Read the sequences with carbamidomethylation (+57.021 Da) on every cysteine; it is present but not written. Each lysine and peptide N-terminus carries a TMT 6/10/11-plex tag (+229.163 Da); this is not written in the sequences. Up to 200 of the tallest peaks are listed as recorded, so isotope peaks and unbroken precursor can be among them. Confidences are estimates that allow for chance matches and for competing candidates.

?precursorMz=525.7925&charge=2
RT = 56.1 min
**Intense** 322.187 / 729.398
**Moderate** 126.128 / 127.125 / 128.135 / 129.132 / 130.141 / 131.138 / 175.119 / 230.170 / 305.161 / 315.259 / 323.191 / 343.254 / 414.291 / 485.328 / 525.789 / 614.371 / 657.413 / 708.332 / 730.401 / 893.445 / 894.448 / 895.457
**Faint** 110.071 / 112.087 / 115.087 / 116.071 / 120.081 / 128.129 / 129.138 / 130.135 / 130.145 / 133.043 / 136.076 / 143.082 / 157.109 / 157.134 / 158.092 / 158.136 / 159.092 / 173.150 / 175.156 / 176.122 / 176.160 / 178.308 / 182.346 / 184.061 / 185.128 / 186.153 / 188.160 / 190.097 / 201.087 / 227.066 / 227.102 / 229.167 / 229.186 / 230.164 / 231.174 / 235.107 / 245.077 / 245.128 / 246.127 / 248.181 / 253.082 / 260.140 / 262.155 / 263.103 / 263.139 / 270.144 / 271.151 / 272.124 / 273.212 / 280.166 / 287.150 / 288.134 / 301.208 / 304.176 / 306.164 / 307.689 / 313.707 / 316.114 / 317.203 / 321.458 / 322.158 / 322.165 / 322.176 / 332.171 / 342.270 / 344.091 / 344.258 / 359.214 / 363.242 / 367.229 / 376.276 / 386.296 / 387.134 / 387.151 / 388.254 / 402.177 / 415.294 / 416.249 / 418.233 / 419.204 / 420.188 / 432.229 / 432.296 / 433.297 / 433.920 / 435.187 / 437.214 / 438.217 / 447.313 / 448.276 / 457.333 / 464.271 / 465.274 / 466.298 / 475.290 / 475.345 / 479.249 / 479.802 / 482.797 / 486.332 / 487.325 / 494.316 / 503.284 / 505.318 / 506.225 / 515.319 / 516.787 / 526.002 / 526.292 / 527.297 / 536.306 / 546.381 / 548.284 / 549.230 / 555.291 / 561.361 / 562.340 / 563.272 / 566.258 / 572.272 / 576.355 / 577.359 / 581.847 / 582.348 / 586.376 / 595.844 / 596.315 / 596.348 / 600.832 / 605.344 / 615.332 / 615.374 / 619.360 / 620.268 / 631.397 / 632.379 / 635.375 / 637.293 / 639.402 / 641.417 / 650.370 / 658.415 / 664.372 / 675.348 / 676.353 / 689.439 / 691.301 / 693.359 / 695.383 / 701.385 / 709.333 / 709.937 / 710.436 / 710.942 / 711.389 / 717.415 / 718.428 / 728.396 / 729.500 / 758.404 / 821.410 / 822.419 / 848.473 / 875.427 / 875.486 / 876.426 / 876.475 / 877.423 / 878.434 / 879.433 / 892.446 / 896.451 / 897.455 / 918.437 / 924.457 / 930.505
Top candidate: LAAEDFR
Posterior probability: 99%
Mods: only the fixed ones; Elemental formula: C44[13C]4H76N11[15N]O14; Calculated monoisotopic mass: 1049.5708 Da; Precursor neutral mass: 1049.570 Da; Stretches of unproven order: none
Ion assignments: y1 at 175.119; y2 at 322.187; y3 at 437.214; y4 at 566.258; y5 at 637.293; y6 at 708.332; b1 at 343.254; b2 at 414.291; b3 at 485.328; b4 at 614.371; b5 at 729.398; y1-H2O at 157.109; y1-NH3 at 158.092; y2-H2O at 304.176; y2-NH3 at 305.161; y3-H2O at 419.204; y3-NH3 at 420.188; y4-NH3 at 549.230; y5-NH3 at 620.268; y6-NH3 at 691.301; b5-H2O at 711.389; a1 at 315.259; a2 at 386.296; a3 at 457.333; a4 at 586.376; p-H2O++ at 516.787; p++ at 525.789; int AA-CO at 115.087; int AA at 143.082; int AE at 201.087; int ED-H2O at 227.066; int DF-CO at 235.107; int ED at 245.077; int DF at 263.103; int AAE at 272.124; int AED at 316.114; int AAED at 387.151; imm R-NH3 at 112.087; imm F at 120.081; intact tag at 230.170; reporter at 126.128; reporter at 127.125; reporter at 128.129; reporter at 128.135; reporter at 129.132; reporter at 129.138; reporter at 130.135; reporter at 130.141; reporter at 130.145; reporter at 131.138; y1 isotope at 176.122; intact tag isotope at 231.174; y2-NH3 isotope at 306.164; y2 isotope at 323.191; b1 isotope at 344.258; b2 isotope at 415.294; y3 isotope at 438.217; b3 isotope at 486.332; p++ isotope at 526.292; b4 isotope at 615.374; y6 isotope at 709.333; b5 isotope at 730.401

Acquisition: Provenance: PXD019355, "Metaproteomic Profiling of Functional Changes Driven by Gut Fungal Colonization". The analysed material came from Mus musculus. The digestion used trypsin. MS/MS on Orbitrap Fusion Lumos, fragmentation by HCD.